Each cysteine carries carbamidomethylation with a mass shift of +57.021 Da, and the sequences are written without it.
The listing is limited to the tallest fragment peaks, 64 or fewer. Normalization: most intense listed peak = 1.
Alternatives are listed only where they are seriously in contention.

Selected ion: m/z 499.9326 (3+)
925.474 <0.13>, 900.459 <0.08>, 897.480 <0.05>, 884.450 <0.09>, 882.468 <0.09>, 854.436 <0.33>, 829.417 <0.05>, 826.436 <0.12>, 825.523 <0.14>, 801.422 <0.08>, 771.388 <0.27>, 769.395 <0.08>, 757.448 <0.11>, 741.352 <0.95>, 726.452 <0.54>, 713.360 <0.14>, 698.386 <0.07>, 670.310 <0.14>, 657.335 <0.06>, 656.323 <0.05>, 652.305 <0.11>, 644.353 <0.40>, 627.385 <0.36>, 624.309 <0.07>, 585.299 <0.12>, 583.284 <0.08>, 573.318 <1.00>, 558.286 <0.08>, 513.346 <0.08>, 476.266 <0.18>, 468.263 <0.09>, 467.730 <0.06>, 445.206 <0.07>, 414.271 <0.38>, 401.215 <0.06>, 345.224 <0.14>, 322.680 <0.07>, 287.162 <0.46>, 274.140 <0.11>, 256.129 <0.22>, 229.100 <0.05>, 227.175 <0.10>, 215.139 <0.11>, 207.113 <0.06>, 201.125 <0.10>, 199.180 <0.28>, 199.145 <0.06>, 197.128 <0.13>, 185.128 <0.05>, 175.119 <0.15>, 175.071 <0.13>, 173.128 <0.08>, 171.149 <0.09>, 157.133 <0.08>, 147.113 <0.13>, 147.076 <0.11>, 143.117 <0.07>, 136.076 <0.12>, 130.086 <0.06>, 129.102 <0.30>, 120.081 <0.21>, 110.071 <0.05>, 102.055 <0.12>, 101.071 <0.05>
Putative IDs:
* VRPDDSAIAPMIGR (99%)
Mods: none
Molecular formula: C63H108N20O20S
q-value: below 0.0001
Species: Bacteroides intestinalis
Peaks accounted for:
* 120.08 = b2-17^2
* 157.13 = internal AI-28
* 175.12 = y1
* 185.13 = internal AI
* 229.10 = internal PM
* 287.16 = y5^2
* 322.68 = y6^2
* 345.22 = y3
* 476.27 = y4
* 573.32 = y5
* 583.28 = b5
* 644.35 = y6
* 652.31 = b6-18
* 670.31 = b6
* 713.36 = a7
* 741.35 = b7
* 826.44 = a8
* 854.44 = b8
* 897.48 = a9
* 925.47 = b9
Another precursor seems to contribute: SSVVNVPGLK, charge 2, m/z 500.30; its peaks: y1 147.11, b2 175.07, b3 274.14, y4 414.27, y6 627.39, y7 726.45, y8 825.52

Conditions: Cleavage enzyme: trypsin. Instrument: Orbitrap Exploris 480, HCD.